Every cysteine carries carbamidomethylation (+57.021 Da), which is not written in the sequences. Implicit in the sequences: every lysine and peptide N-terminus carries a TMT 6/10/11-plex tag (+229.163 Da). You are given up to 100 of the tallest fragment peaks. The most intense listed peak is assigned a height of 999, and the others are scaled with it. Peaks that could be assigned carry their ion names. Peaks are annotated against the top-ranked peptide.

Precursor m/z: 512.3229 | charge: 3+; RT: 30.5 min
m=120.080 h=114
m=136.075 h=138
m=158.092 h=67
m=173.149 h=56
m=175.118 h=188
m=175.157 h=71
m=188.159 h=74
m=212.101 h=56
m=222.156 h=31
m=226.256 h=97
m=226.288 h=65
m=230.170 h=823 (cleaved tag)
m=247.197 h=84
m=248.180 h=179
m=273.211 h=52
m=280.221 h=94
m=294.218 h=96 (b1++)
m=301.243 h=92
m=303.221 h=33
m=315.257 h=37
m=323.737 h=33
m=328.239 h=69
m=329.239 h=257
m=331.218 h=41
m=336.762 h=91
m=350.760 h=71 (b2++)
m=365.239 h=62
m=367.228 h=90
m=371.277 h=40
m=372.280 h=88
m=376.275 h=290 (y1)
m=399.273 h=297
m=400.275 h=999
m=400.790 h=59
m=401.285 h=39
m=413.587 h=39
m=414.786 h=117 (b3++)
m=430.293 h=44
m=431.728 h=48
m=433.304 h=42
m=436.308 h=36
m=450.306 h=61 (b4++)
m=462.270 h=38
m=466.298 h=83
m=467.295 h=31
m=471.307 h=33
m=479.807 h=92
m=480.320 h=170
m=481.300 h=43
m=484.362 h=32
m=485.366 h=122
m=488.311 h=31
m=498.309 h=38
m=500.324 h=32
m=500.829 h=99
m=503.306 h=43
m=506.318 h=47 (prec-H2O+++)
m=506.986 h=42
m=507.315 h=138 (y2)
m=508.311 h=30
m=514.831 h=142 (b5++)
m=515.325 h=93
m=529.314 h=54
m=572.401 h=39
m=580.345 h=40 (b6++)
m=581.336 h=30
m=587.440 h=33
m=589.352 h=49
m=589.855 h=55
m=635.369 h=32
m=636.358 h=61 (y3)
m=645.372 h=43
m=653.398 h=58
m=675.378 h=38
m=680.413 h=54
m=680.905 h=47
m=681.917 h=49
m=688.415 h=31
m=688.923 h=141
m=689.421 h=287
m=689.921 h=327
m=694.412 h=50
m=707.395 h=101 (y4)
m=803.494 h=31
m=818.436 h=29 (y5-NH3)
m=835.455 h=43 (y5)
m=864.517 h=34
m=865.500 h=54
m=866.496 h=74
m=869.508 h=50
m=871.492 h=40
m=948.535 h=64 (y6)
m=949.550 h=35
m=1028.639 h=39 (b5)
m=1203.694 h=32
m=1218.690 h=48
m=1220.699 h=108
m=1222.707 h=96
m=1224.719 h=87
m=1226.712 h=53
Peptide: KLQAQ[+0.9840]MK - leaning
Observed mass: 1533.947 Da

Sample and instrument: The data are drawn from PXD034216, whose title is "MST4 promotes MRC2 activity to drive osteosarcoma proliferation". Taxon: Homo sapiens. Conditions of this sample: strain: SaOS-2; material: osteosarcoma cells; tmt mix: MST4 overexpression and empty vector control, three replicates each. The digesting enzyme was trypsin. The instrument in this experiment was Orbitrap Fusion; ions were fragmented by HCD.